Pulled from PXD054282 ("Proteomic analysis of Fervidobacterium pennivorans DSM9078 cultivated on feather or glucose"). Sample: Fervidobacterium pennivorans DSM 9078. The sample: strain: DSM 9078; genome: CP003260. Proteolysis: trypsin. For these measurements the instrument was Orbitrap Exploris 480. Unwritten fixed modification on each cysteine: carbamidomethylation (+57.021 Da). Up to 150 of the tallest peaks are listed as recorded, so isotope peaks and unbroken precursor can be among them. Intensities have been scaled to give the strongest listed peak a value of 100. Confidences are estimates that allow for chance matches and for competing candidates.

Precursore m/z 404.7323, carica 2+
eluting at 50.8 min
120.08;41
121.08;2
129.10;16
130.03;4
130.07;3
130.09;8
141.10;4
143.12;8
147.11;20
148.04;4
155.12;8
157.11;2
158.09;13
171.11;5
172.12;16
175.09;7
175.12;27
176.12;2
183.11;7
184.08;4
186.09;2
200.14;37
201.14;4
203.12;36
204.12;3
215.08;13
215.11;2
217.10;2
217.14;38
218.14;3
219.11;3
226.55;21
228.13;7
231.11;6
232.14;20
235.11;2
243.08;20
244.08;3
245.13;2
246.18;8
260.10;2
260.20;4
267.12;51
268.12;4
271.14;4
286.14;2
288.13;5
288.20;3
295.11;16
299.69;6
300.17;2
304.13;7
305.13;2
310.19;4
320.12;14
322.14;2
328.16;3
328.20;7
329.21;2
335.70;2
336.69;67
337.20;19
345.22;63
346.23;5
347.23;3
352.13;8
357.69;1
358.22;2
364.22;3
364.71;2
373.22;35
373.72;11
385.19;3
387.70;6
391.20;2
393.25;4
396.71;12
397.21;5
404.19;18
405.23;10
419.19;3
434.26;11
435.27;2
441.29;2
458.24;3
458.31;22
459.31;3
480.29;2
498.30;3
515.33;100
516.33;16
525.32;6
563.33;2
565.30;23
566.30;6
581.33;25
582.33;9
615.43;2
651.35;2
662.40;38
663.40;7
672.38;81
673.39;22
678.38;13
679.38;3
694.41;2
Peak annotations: y1 at 147.11, y2 at 260.20, y3 at 347.23, y4 at 434.26, y5 at 581.33, y6 at 694.41, b2 at 228.13, y1-H2O at 129.10, y1-NH3 at 130.09, a2 at 200.14, Imm-F at 120.08, Imm-F 13C at 121.08, a2 13C at 201.14, y4 13C at 435.27, y5 13C at 582.33
Hits: {"NIFSSIK": "high"}
PTMs: none
Formula: C37H61N9O11
Monoisotopic mass: 807.4491 Da
Intensity explained: 15%
Cleavages seen: 6 of 6
Source protein: RND superfamily exporter (Ferpe_0484, H9UAS9)
Location: 617-623
Order not shown by the fragments: none
Further peaks fit a co-eluting peptide: M[+15.9949]FGIGIR (2+), giving y1 at 175.12, y2 at 288.20, b2 at 295.11, y3 at 345.22, b3 at 352.13, y4 at 458.31, y5 at 515.33, y6 at 662.40